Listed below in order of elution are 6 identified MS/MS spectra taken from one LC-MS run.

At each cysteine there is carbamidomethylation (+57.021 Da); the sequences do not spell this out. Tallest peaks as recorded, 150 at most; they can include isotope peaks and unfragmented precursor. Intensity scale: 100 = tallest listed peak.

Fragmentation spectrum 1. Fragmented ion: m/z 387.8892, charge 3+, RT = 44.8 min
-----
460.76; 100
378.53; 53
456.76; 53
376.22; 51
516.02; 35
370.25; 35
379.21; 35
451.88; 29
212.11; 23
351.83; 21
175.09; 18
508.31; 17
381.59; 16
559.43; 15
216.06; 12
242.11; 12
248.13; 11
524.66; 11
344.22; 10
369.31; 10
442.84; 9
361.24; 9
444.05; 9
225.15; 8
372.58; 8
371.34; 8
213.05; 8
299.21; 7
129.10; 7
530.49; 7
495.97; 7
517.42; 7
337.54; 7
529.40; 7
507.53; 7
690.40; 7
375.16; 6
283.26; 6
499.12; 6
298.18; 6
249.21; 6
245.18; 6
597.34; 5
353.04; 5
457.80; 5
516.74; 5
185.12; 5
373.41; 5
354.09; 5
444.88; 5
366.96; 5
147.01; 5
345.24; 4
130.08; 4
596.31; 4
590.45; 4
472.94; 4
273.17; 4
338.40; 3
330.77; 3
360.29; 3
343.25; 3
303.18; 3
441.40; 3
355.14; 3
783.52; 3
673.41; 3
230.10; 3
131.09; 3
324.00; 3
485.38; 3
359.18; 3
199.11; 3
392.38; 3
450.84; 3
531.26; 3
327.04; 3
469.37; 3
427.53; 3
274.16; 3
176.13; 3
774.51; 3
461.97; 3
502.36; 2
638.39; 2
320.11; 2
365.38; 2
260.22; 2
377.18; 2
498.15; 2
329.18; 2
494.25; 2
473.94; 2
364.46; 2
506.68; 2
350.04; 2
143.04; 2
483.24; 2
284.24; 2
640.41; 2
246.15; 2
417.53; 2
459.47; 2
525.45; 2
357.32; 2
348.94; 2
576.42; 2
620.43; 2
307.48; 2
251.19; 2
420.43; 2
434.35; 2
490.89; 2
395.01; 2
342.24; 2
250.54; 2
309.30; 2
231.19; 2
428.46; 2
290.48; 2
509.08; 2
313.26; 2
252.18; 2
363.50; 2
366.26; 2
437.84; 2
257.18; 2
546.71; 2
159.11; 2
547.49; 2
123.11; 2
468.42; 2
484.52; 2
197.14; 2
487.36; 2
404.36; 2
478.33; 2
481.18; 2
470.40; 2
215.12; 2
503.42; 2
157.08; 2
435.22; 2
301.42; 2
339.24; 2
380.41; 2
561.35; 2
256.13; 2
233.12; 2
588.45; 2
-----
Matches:
1) LQHWHSLLK (secure)
Modifications: none
Molecular formula: C55H84N16O12
Neutral mass: 1160.646 Da
Annotation: 242.11 -> b2; 260.22 -> y2; 351.83 -> b5 2+; 361.24 -> b3-H2O; 379.21 -> b3; 380.41 -> b3 isotope; 442.84 -> b7-H2O 2+; 451.88 -> b7 2+ or y7-H2O 2+; 460.76 -> y7 2+; 508.31 -> b8 2+; 516.02 -> y8-H2O 2+; 524.66 -> y8 2+; 597.34 -> y5; 783.52 -> y6

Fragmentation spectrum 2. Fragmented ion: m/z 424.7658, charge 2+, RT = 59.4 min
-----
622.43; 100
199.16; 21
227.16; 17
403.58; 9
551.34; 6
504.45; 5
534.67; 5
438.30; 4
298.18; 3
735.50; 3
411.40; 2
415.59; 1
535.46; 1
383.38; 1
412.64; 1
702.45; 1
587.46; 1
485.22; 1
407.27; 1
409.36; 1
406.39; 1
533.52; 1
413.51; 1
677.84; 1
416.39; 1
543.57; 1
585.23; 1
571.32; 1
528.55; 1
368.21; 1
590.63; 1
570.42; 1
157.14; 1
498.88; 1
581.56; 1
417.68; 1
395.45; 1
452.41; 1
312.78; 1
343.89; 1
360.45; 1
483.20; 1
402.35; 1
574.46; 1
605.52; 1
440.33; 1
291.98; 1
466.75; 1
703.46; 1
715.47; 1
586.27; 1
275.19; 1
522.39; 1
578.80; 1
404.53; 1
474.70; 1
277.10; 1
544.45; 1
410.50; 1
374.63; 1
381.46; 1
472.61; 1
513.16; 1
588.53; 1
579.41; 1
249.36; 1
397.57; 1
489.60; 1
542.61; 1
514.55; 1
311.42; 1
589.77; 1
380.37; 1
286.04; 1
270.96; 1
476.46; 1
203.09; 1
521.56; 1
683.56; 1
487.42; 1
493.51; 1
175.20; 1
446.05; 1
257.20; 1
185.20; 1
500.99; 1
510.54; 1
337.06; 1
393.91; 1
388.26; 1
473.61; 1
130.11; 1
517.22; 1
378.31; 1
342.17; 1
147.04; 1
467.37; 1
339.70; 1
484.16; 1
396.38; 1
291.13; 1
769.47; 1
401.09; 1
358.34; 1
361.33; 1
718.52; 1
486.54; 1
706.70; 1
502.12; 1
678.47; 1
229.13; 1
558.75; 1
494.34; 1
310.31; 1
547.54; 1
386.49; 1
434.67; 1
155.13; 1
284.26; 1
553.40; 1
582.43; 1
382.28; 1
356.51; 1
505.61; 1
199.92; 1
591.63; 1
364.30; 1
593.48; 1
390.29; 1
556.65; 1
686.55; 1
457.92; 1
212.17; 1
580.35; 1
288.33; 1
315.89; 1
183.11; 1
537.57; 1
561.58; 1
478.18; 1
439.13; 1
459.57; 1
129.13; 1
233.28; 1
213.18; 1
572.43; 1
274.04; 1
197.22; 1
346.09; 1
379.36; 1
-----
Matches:
1) LIALYQK (secure)
Modifications: none
Molecular formula: C41H69N9O10
Neutral mass: 847.517 Da
Annotation: 199.16 -> a2; 227.16 -> b2; 298.18 -> b3; 438.30 -> y3; 439.13 -> y3 isotope; 551.34 -> y4; 622.43 -> y5; 735.50 -> y6

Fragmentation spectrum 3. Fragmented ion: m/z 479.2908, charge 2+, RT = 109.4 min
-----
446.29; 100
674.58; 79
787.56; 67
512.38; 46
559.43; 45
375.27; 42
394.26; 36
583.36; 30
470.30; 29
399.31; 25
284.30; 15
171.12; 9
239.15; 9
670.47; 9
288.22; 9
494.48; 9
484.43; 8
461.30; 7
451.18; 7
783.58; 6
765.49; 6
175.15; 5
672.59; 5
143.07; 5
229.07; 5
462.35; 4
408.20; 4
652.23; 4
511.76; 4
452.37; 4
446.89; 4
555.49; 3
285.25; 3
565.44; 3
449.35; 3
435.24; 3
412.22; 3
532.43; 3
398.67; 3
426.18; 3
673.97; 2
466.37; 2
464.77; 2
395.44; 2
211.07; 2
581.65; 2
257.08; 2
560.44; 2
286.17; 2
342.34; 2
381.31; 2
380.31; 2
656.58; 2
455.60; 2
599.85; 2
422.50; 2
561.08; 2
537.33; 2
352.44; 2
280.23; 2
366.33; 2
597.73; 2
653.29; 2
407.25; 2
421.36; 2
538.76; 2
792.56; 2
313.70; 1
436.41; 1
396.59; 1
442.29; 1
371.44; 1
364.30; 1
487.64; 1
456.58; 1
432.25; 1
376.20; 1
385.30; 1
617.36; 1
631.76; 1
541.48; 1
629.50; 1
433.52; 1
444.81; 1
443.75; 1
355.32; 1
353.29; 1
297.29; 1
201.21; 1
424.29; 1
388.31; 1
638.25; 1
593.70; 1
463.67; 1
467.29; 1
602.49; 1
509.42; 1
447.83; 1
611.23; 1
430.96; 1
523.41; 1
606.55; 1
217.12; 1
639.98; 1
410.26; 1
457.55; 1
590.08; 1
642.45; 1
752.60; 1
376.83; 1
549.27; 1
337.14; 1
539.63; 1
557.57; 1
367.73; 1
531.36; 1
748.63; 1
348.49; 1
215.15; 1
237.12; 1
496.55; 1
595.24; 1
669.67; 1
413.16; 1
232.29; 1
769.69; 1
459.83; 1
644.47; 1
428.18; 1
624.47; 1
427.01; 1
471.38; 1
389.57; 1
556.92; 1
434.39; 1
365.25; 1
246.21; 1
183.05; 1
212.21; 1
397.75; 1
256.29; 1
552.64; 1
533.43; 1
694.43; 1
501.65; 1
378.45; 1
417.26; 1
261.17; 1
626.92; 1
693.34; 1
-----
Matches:
1) GLLDIASIR (secure)
Modifications: none
Molecular formula: C42H76N12O13
Neutral mass: 956.567 Da
Annotation: 171.12 -> b2; 175.15 -> y1; 284.30 -> b3; 288.22 -> y2; 375.27 -> y3; 376.20 -> y3 isotope; 394.26 -> y7 2+; 399.31 -> b4; 446.29 -> y4; 470.30 -> p-H2O 2+; 484.43 -> a5; 494.48 -> b5-H2O; 512.38 -> b5; 559.43 -> y5; 560.44 -> y5 isotope; 565.44 -> b6-H2O; 583.36 -> b6; 670.47 -> b7; 674.58 -> y6; 765.49 -> b8-H2O; 783.58 -> b8; 787.56 -> y7

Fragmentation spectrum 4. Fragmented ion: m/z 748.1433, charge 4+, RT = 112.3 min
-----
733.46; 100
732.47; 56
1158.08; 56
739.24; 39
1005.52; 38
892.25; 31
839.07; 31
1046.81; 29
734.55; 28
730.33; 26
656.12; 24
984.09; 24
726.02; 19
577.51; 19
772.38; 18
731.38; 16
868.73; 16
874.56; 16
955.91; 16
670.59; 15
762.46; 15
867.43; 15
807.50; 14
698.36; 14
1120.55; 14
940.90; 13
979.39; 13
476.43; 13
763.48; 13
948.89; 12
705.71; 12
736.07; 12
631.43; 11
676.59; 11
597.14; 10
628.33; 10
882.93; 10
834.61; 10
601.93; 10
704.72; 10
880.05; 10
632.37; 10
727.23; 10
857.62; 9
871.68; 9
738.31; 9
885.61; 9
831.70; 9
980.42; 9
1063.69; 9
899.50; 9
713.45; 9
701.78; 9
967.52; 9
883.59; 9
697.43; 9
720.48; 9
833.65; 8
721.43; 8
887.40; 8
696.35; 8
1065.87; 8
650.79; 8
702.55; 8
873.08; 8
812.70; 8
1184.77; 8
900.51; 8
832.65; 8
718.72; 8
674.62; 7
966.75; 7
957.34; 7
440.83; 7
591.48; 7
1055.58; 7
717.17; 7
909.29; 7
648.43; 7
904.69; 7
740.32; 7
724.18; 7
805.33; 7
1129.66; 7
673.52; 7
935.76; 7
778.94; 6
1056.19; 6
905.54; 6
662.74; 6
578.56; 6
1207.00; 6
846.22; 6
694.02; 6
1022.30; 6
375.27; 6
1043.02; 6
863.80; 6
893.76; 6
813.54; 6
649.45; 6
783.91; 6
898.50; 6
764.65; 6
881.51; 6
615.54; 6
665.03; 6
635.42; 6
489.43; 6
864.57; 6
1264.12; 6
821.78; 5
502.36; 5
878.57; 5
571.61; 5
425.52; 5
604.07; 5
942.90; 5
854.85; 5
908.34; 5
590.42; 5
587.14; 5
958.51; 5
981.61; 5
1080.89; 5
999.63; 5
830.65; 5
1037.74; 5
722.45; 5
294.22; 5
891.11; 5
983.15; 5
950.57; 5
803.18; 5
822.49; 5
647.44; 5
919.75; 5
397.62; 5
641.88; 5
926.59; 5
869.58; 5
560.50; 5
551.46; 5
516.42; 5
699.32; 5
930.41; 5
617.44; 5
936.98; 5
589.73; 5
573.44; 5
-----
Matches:
1) VASILAHTLYDYPSHQLVTFGVTGTNGK (probable)
Modifications: none
Molecular formula: C136H209N35O41
Neutral mass: 2988.544 Da
Annotation: 476.43 -> y5; 733.46 -> y8; 734.55 -> y8 isotope; 839.07 -> b23 3+; 1005.52 -> b18 2+; 1158.08 -> b21 2+; 1184.77 -> b11

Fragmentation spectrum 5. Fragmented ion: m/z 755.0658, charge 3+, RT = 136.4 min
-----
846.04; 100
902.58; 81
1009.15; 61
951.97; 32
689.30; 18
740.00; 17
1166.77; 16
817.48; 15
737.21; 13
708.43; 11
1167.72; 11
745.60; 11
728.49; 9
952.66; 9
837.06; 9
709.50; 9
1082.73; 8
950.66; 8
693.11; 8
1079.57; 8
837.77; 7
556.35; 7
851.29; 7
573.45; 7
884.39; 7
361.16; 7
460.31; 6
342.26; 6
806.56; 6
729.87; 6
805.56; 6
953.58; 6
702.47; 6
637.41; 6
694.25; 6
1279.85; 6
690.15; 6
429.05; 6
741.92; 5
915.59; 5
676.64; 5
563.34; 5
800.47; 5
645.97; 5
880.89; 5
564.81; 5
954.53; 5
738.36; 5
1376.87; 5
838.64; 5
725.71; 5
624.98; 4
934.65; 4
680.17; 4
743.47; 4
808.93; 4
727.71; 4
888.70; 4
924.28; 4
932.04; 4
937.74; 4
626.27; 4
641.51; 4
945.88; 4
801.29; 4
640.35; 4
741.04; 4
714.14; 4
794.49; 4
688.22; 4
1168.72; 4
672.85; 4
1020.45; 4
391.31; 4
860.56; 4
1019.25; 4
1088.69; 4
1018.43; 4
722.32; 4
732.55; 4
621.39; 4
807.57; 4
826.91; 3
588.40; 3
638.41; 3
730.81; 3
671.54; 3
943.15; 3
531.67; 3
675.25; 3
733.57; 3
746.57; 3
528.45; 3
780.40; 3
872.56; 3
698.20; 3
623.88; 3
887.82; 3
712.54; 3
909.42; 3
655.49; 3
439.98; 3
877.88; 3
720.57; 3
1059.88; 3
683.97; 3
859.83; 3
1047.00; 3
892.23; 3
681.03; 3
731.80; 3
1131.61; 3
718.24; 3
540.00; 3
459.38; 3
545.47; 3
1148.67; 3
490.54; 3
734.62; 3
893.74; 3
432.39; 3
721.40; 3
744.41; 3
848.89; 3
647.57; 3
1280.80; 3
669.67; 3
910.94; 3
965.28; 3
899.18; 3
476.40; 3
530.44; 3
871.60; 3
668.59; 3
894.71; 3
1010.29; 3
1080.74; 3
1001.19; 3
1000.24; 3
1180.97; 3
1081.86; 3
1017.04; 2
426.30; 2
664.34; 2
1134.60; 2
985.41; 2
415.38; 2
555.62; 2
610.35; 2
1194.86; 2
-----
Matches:
1) VFNVLGETIDLKEEISDSVR (secure)
Modifications: none
Molecular formula: C99H163N25O35
Neutral mass: 2262.176 Da
Annotation: 460.31 -> b4; 563.34 -> y5; 817.48 -> y14 2+; 837.06 -> y15-H2O 2+; 846.04 -> y15 2+; 902.58 -> y16 2+; 951.97 -> y17 2+ or b17 2+; 1009.15 -> y18 2+; 1082.73 -> y19 2+

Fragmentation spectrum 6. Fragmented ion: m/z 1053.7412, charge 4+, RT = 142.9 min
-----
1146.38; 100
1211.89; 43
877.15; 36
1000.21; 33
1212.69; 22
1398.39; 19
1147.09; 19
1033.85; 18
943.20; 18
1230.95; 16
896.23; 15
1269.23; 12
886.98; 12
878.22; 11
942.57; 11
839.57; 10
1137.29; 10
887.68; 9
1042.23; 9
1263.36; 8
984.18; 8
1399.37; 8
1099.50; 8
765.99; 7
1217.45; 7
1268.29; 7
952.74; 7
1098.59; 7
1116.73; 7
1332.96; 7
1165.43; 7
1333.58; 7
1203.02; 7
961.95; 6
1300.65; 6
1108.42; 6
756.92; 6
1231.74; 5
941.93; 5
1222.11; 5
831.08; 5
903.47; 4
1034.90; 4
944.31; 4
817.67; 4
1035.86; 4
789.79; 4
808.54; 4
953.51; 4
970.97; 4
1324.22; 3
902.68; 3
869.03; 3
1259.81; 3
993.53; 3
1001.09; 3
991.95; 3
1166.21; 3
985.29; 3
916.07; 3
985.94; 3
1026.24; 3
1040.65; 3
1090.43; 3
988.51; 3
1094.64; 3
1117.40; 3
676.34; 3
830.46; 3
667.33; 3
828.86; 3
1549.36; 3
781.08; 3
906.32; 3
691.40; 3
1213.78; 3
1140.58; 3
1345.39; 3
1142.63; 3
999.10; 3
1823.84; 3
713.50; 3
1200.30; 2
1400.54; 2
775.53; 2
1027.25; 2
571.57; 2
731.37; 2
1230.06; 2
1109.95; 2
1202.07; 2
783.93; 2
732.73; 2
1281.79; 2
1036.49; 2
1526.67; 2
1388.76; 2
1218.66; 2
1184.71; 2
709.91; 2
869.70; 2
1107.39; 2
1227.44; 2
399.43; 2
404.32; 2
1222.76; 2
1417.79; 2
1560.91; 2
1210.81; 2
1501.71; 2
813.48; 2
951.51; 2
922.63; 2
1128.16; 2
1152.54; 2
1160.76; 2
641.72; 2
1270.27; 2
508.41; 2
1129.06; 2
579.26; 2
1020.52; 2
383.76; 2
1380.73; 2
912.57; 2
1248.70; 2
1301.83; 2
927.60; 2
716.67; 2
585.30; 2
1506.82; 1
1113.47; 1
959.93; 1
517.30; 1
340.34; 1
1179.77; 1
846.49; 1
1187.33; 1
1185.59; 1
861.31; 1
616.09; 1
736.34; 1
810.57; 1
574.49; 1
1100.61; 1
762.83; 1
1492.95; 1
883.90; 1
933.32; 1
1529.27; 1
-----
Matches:
1) EADNTEKQTVTSLMEIMYEDMPQNLAEQYEIYKEK (secure)
Modifications: none
Molecular formula: C181H283N43O66S3
Neutral mass: 4210.936 Da
Annotation: 839.57 -> b15 2+; 877.15 -> y14 2+; 886.98 -> b16-H2O 2+; 896.23 -> b16 2+; 942.57 -> y15 2+; 1000.21 -> y16 2+; 1033.85 -> b18-H2O 2+; 1137.29 -> y18-H2O 2+; 1146.38 -> y18 2+; 1211.89 -> y19 2+; 1217.45 -> b11; 1230.95 -> b21 2+; 1268.29 -> y20 2+; 1300.65 -> y10; 1301.83 -> y10 isotope; 1398.39 -> y22 2+

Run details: Taxon: Staphylococcus aureus subsp. aureus str. Newman. Proteolysis: trypsin. Fragmentation technique: CID. Fragments were measured at unit resolution, so match them within 0.5 m/z.